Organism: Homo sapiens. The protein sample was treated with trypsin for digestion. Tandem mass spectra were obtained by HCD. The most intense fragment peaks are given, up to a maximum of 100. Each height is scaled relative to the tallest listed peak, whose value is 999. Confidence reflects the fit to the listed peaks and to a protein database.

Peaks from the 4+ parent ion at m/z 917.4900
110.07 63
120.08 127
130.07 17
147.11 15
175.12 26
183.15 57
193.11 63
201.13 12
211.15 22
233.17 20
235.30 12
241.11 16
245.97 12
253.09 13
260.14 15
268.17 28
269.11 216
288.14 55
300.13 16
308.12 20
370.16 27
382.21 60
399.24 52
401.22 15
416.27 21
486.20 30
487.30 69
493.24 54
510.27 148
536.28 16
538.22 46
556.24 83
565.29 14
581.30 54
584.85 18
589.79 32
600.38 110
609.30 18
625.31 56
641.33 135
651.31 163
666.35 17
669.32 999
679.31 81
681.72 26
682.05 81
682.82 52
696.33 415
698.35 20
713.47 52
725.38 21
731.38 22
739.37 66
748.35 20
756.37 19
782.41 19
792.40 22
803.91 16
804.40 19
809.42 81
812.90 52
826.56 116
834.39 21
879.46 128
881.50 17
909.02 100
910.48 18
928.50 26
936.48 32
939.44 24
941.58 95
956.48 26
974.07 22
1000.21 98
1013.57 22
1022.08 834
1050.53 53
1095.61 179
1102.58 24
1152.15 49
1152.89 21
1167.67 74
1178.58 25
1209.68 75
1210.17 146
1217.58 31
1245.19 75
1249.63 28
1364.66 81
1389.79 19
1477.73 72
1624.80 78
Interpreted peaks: 175.12 is y1, 416.27 is y3, 487.30 is y4, 600.38 is y5, 713.47 is y6, 826.56 is y7, 941.58 is y8, 1389.79 is y12, 909.02 is y16²⁺, 1022.08 is y18²⁺, 681.72 is y18³⁺, 1095.61 is y19²⁺, 1152.15 is y20²⁺, 1209.68 is y21²⁺, 1245.19 is y22²⁺, 1000.21 is y27³⁺, 269.11 is b2, 370.16 is b3, 556.24 is b4, 669.32 is b5, 879.46 is b7, 936.48 is b8, 1050.53 is b9, 1178.58 is b10, 589.79 is b10²⁺, 1249.63 is b11, 625.31 is b11²⁺, 1364.66 is b12, 682.82 is b12²⁺, 1477.73 is b13, 739.37 is b13²⁺, 1624.80 is b14, 812.90 is b14²⁺, 792.40 is b21³⁺, 399.24 is y3-NH3, 1013.57 is y18-NH3²⁺, 538.22 is b4-H2O, 651.31 is b5-H2O, 748.35 is b6-H2O, 803.91 is b14-H2O²⁺, 804.40 is b14-NH3²⁺, 241.11 is a2, 641.33 is a5, 183.15 is IP-CO internal, 211.15 is IP internal, 253.09 is HD internal, 260.14 is TW-CO internal, 268.17 is PLG internal, 288.14 is TW internal, 300.13 is GNQ internal, 382.21 is PLGN internal, 401.22 is TWI internal, 510.27 is PLGNQ internal, 581.30 is PLGNQA internal, 110.07 is H immonium, 120.08 is F immonium
Sequence: HMTWIPLGNQADLFPEGTIRPVHDDILIAQLR (prob. 99%)
Theoretical neutral mass: 3665.9141 Da | Mass error: +4.6 ppm | Matched intensity: 77% | From protein: DNA-directed RNA polymerases I and III subunit RPAC1 (POLR1C, O15160) | Position in protein: 172-203 | Taxon: Homo sapiens | Observed mass: 3665.931 Da | Residues whose order the peaks leave open: H1-M2, P6-L7, P15-E16, G17-R20, V22-D24, Q30-L31